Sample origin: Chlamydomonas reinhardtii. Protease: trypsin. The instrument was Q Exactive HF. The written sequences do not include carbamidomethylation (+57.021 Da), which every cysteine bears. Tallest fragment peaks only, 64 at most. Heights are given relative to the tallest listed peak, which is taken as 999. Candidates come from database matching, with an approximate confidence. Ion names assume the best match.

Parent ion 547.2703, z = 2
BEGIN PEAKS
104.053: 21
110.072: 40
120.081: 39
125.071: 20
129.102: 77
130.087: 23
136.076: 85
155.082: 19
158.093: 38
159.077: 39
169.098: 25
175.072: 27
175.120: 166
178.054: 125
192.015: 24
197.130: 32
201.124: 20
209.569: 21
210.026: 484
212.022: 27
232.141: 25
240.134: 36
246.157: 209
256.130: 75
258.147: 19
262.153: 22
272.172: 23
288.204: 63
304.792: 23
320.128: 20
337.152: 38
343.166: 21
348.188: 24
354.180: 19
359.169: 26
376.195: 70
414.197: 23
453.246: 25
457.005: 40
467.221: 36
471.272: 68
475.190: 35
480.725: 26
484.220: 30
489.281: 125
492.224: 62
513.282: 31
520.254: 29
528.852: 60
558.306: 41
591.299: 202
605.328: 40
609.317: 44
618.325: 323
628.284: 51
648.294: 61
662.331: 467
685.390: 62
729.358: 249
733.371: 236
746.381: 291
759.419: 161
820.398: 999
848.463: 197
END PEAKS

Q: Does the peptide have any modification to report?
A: No modification to report.

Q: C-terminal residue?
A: Arginine (R)

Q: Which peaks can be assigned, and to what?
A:
| m/z | ion |
|---|---|
| 175.120 | y(1)+ +R |
| 246.157 | y(2)+ +A |
| 492.224 | y(4)+ +MD |
| 591.299 | y(5)+ +V |
| 662.331 | y(6)+ +A |
| 733.371 | y(7)+ +A |
| 820.398 | y(8)+ +S |
| 175.072 | b(2)+ +SS |
| 158.093 | y(1)-NH3+ |
| 256.130 | b(3)-H2O+ |
| 343.166 | b(4)-H2O+ |
| 414.197 | b(5)-H2O+ |
| 159.077 | internal SA |
| 240.134 | internal VSA-H2O |
| 258.147 | internal VSA |
| 104.053 | immonium M |

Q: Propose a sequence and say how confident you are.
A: SSVSAAVMDAR
P(correct): 99%

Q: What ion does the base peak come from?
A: The peak at m/z 820.398 is the ion y(8)+, which here means the last 8 residues (SAAVMDAR), charge 1+.

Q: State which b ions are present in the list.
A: b2.

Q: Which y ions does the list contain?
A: y1, y2, y4, y5, y6, y7 and y8.

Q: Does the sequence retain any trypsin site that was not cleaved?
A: No, none.